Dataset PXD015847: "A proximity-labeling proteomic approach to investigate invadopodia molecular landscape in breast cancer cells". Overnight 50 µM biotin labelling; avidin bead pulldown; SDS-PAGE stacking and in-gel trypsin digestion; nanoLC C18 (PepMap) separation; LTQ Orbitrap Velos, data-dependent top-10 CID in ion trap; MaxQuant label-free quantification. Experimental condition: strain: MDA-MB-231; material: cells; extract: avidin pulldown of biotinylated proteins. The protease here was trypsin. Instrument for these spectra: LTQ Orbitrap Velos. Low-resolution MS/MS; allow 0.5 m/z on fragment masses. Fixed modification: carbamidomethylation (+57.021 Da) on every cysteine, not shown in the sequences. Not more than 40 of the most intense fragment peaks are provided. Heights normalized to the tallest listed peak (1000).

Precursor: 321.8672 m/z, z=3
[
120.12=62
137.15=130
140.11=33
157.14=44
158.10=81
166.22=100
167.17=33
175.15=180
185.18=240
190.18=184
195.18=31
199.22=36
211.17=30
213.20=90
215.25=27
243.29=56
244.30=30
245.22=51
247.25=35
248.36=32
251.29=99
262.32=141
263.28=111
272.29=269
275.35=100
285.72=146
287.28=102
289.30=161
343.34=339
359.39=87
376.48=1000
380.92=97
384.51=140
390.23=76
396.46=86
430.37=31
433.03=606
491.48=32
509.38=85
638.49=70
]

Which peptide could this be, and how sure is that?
{"VLIEAYKK": "99%"}

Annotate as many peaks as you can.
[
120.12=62 [n/a]
137.15=130 [n/a]
140.11=33 [n/a]
157.14=44 [n/a]
158.10=81 [n/a]
166.22=100 [n/a]
167.17=33 [n/a]
175.15=180 [n/a]
185.18=240 [a2]
190.18=184 [n/a]
195.18=31 [b2-H2O]
199.22=36 [n/a]
211.17=30 [n/a]
213.20=90 [b2]
215.25=27 [n/a]
243.29=56 [n/a]
244.30=30 [n/a]
245.22=51 [n/a]
247.25=35 [n/a]
248.36=32 [n/a]
251.29=99 [y6 3+]
262.32=141 [n/a]
263.28=111 [n/a]
272.29=269 [n/a]
275.35=100 [y2]
285.72=146 [n/a]
287.28=102 [n/a]
289.30=161 [y7 3+]
343.34=339 [n/a]
359.39=87 [n/a]
376.48=1000 [y6 2+]
380.92=97 [n/a]
384.51=140 [n/a]
390.23=76 [n/a]
396.46=86 [n/a]
430.37=31 [n/a]
433.03=606 [y7 2+]
491.48=32 [n/a]
509.38=85 [y4]
638.49=70 [y5]
]

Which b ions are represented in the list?
b2.

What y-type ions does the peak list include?
y2, y4, y5, y6 and y7.